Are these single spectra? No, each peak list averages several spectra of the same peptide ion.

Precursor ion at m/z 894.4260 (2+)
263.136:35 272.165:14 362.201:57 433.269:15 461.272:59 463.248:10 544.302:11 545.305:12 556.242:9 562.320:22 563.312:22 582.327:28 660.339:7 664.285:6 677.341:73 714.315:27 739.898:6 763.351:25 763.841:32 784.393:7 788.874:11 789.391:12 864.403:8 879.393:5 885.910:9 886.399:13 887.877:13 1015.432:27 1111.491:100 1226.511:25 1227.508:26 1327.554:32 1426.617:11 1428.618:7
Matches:
- VYVVTDPSDDDPVNPR: 0.90
Modifications: none | Bonds covered: 7 of 15
Peak assignments:
- 272.165: y2+
- 582.327: y5+
- 1111.491: y10+
- 556.242: y10++
- 1226.511: y11+
- 1327.554: y12+
- 664.285: y12++
- 1426.617: y13+
- 763.351: y14++
- 263.136: b2+
- 362.201: b3+
- 461.272: b4+
- 562.320: b5+
- 677.341: b6+
- 544.302: b5-H2O+
- 433.269: a4+
- 885.910: prec-NH3++
- 463.248: internal YVVT
- 763.841: y14++ iso1
- 886.399: prec-NH3++ iso1
- 1227.508: y11+ iso1

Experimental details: The sample was sourced from Zea mays. The spectra were recorded with CID fragmentation.